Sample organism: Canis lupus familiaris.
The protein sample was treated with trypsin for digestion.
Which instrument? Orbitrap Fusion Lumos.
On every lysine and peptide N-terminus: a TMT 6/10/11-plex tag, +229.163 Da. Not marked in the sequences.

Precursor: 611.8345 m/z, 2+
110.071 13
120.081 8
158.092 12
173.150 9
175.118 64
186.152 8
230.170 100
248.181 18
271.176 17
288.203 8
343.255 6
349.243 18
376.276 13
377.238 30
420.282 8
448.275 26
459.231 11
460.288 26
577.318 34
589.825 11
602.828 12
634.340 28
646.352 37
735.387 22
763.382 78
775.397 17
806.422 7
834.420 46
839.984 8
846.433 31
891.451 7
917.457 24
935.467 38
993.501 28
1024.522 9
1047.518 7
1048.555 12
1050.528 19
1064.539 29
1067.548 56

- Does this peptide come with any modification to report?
  No, there is none to report.

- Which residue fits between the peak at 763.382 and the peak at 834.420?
  For a gap of 71.038, the match is alanine (A), with residue mass 71.037.

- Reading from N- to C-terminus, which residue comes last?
  R, arginine.

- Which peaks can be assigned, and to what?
  y1+ +R 175.12
y2+ +L 288.20
y4+ +AT 460.29
y6+ +GE 646.35
y7+ +E 775.40
y8+ +A 846.43
b1+ +F 377.24
b2+ +A 448.28
b3+ +E 577.32
b4+ +G 634.34
b5+ +E 763.38
b6+ +A 834.42
b7+ +T 935.47
b8+ +L 1048.56
y1-NH3+ 158.09
y2-NH3+ 271.18
b7-H2O+ 917.46
a1+ 349.24
a2+ 420.28
a5+ 735.39
a6+ 806.42
p-H2O++ 602.83
Imm-F 120.08
whole tag 230.17

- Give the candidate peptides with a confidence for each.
  FAEGEATLR (confidence 0.99)

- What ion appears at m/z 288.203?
  m/z 288.203 corresponds to y2+, i.e. the last 2 residues (LR), charge 1+.

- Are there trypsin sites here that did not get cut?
  Zero missed sites.